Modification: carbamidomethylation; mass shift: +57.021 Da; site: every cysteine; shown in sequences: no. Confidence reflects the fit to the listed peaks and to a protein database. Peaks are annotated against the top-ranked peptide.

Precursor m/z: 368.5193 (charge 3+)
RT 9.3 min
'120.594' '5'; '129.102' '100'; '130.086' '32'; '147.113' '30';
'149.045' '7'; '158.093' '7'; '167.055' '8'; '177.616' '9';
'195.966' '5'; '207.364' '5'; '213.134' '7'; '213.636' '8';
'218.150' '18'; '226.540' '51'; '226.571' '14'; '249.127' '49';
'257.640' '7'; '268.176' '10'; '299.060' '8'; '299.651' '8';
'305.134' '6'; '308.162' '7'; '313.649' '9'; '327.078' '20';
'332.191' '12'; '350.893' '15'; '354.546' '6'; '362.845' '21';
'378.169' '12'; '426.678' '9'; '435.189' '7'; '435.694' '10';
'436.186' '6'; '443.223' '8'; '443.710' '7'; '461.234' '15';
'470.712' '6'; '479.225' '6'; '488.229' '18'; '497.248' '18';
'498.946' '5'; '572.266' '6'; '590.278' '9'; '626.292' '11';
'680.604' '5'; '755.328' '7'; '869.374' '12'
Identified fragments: 147.113 -> y1, 218.150 -> y2, 332.191 -> y3, 461.234 -> y4, 590.278 -> y5, 488.229 -> y8++, 257.640 -> b4++, 443.710 -> b7++, 479.225 -> b8++, 129.102 -> y1-H2O, 130.086 -> y1-NH3, 443.223 -> y4-H2O, 572.266 -> y5-H2O, 268.176 -> b2-NH3, 497.248 -> b4-NH3, 249.127 -> b4-NH3++, 626.292 -> b5-NH3, 313.649 -> b5-NH3++, 755.328 -> b6-NH3, 378.169 -> b6-NH3++, 869.374 -> b7-NH3, 435.189 -> b7-NH3++, 470.712 -> b8-NH3++, 362.845 -> parent-NH3+++
Peptide call: KRNDEENAK, 0.99
PTMs: none; Chemical formula: C43H74N16O18; Theoretical neutral mass: 1102.5367 Da; Precursor mass error: -0.6 ppm; Share of listed intensity explained: 65%; Backbone bonds with an ion: 6 of 8; Measured neutral mass: 1102.536 Da; Residues whose order the peaks leave open: R2-D4

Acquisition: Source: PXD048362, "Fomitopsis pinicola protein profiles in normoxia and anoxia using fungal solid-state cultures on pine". Sample origin: Fomitopsis pinicola. The protein sample was treated with trypsin for digestion. Recorded on Orbitrap Exploris 480.